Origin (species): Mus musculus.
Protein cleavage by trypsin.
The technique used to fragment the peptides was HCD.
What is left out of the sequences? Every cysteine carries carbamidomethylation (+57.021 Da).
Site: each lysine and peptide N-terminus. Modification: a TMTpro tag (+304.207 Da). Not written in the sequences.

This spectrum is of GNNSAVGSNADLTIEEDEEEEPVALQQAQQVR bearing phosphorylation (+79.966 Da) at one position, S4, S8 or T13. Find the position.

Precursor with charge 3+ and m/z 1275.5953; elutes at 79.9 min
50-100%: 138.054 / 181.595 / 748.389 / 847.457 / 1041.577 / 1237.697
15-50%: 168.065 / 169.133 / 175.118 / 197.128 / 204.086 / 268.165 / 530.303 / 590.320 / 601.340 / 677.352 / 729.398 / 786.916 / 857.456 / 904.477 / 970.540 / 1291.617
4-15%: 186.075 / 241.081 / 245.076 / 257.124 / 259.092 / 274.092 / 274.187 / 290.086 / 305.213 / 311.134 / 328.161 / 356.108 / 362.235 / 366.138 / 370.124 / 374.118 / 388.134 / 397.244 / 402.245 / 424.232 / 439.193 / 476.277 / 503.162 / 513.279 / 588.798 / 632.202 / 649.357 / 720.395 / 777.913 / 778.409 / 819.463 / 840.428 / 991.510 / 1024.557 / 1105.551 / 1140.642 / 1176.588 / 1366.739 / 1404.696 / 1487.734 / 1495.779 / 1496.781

The site that agrees with b9 at 1105.551, b10 at 1176.588 and b11 at 1291.617 is T13 and not S8. Agreement with b4 at 677.352, b6 at 847.457 and b11 at 1291.617 is found for T13 but not for S4. With the modification at T13, the peptide reads GNNSAVGSNADLT[Phospho]IEEDEEEEPVALQQAQQVR.

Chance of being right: 99%
Peaks accounted for:
| m/z | ion |
|---|---|
| 169.133 | internal PV-CO |
| 175.118 | y1 |
| 197.128 | internal PV |
| 241.081 | internal EE-H2O |
| 245.076 | internal ED |
| 257.124 | internal QQ |
| 259.092 | internal EE |
| 268.165 | internal PVA |
| 274.187 | y2 |
| 305.213 | tag ion |
| 328.161 | internal QQA |
| 356.108 | internal EED-H2O |
| 362.235 | b1 |
| 370.124 | internal EEE-H2O |
| 374.118 | internal EED |
| 388.134 | internal EEE |
| 402.245 | y3 |
| 476.277 | b2 |
| 503.162 | internal EEDE |
| 513.279 | y4-NH3 |
| 530.303 | y4 |
| 590.320 | b3 |
| 601.340 | y5 |
| 649.357 | a4 |
| 677.352 | b4 |
| 720.395 | a5 |
| 729.398 | y6 |
| 748.389 | b5 |
| 819.463 | a6 |
| 840.428 | y7-NH3 |
| 847.457 | b6 |
| 857.456 | y7 |
| 904.477 | b7 |
| 970.540 | y8 |
| 991.510 | b8 |
| 1024.557 | y9-NH3 |
| 1041.577 | y9 |
| 1105.551 | b9 |
| 1140.642 | y10 |
| 1176.588 | b10 |
| 1237.697 | y11 |
| 1291.617 | b11 |
| 1366.739 | y12 |
| 1404.696 | b12 |
| 1487.734 | b13-H3PO4 |
| 1495.779 | y13 |
| 1496.781 | y13 iso1 |